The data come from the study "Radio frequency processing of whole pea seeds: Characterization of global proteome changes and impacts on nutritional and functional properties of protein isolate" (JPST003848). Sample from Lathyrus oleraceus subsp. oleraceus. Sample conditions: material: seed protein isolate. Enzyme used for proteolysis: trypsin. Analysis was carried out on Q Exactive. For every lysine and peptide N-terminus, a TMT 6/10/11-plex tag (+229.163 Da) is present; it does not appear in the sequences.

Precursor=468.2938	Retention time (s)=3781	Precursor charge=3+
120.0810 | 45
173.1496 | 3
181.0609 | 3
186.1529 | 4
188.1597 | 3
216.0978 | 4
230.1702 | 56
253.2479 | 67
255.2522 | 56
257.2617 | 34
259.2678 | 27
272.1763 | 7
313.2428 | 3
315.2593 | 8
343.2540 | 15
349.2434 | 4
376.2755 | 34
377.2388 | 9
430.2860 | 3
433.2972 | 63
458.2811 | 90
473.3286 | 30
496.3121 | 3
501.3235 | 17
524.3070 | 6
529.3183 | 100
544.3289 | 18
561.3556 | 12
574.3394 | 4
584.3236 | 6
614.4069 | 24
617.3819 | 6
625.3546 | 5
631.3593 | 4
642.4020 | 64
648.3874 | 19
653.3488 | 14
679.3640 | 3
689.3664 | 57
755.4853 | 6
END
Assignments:
529.32  b3+
458.28  b2+
642.40  b4+
433.30  y2+
230.17  intact tag
376.28  y1+
614.41  a4+
648.39  y4+
544.33  y3-NH3+
501.32  a3+
343.25  b1+
561.36  y3+
315.26  a1+
755.49  b5+
216.10  internal SQ
631.36  y4-NH3+
430.29  a2+
Likeliest peptide: LDALLSQGK - near certain, 99%
Modifications: only the fixed ones | Formula: C57[13C]8H113N13[15N]2O18 | Explained intensity: 57% | Backbone bonds with an ion: 8 of 8 | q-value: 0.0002 | From protein: UTP--glucose-1-phosphate uridylyltransferase (KIW84_021447, A0A9D4Y9Y0) | Organism: Pisum sativum | Observed mass: 1401.860 Da | Stretches of unproven order: none